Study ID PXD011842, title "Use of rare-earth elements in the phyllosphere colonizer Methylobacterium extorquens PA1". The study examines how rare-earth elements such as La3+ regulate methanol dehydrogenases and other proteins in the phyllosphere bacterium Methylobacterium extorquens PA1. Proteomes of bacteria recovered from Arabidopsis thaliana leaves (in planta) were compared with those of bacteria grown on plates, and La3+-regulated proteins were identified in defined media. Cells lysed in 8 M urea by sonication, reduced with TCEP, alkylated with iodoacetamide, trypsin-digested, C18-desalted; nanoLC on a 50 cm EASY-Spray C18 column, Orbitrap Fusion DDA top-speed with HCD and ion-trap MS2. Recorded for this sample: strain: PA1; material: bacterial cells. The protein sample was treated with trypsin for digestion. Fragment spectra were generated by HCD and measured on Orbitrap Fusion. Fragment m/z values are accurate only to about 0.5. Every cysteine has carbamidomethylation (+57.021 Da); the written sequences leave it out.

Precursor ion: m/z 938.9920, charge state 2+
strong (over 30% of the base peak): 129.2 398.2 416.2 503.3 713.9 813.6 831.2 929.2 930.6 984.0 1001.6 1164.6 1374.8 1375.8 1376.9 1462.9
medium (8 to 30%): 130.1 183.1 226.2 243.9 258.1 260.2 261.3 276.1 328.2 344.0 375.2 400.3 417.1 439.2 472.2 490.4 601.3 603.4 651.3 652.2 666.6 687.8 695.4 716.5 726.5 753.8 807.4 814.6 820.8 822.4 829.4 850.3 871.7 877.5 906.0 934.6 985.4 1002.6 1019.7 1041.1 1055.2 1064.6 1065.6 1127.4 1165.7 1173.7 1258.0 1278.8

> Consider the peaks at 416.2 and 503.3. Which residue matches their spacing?
Spacing 87.1 -> serine (S), residue mass 87.0.

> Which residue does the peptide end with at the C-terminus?
The residue is lysine (K).

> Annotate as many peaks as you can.
276.1 = y(2) +EK; 375.2 = y(3) +V; 490.4 = y(4) +D; 603.4 = y(5) +L; 716.5 = y(6) +I; 813.6 = y(7) +P; 1001.6 = y(9) +GM; 1164.6 = y(10) +Y; 1374.8 = y(12) +PI; 831.2 = y(15)^2+ +KAS; 416.2 = b(4); 503.3 = b(5) +S; 1064.6 = b(10); 129.2 = y(1)-18; 328.2 = b(3)-17; 398.2 = b(4)-18; 695.4 = b(7)-18; 417.1 = b(4) iso1; 814.6 = y(7) iso1; 1002.6 = y(9) iso1; 1165.7 = y(10) iso1

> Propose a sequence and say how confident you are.
TDKASPIYGMPILDVEK, probability 0.99

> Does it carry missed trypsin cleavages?
Count: 1. Location: after K3.

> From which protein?
NAD(P) transhydrogenase subunit beta (pntB, A0A1S1P869), residues 404 to 420.

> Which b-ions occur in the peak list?
b4, b5 and b10.